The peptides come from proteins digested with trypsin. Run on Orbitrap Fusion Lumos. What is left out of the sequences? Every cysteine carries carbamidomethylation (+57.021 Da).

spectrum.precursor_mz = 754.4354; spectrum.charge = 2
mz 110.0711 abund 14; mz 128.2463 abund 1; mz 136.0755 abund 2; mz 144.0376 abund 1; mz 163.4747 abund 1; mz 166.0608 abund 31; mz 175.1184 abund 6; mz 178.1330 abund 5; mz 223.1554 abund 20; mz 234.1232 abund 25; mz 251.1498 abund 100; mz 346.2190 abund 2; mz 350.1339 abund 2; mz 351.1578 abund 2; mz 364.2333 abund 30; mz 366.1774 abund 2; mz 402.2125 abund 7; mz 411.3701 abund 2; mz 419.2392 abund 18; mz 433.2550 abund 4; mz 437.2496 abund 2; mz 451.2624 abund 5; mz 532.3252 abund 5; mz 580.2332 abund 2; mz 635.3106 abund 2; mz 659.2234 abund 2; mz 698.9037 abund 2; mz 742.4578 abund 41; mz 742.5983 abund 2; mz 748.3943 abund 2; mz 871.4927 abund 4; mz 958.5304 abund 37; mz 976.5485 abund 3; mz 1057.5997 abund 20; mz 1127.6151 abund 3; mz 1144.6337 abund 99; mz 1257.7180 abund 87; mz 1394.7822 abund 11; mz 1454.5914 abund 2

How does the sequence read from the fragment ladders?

Charge 2+ and m/z 754.4354 put the neutral mass of the precursor at 1506.856 Da.

From the C-terminus, the y series, with water plus one proton (19.018) as its origin:
y1 175.1184: +156.1006 = R
y3 419.2392: +244.1208 = possibly F + P, or L/I + M
y4 532.3252: +113.0860 = L/I
y6 742.4578: +210.1326 = possibly L/I + P
y7 871.4927: +129.0349 = E
y8 958.5304: +87.0377 = S
y9 1057.5997: +99.0693 = V
y10 1144.6337: +87.0340 = S
y11 1257.7180: +113.0843 = L/I
y12 1394.7822: +137.0642 = H
The gap from the last y ion to the whole peptide (MH+) is 113.08, which corresponds to L/I

We read the b series from the N-terminus, starting from a proton (1.007):
b2 251.1498: +250.1425 = possibly H + L/I
b3 364.2333: +113.0835 = L/I
b4 451.2624: +87.0291 = S
b? 976.5485: +525.2861 = a gap that this step does not resolve

From these steps alone: LHLSVSE[210.1326]L[244.1208]R. L stands for leucine or isoleucine, which have the same mass.

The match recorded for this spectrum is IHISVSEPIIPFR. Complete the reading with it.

PI accounts for the 210.1326 gap (calc. 210.137).
PF accounts for the 244.1208 gap (calc. 244.121).
Total: 1506.856 Da calculated, 1506.856 Da from the precursor.

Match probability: 99%
Identified fragments: 175.12 y1, 419.24 y3, 532.33 y4, 742.46 y6, 871.49 y7, 958.53 y8, 1057.60 y9, 1144.63 y10, 1257.72 y11, 1394.78 y12, 251.15 b2, 364.23 b3, 451.26 b4, 976.55 b9, 402.21 y3-NH3, 1127.62 y10-NH3, 346.22 b3-H2O, 433.26 b4-H2O, 748.39 b7-H2O, 223.16 a2, 437.25 internal HISV, 110.07 imm. H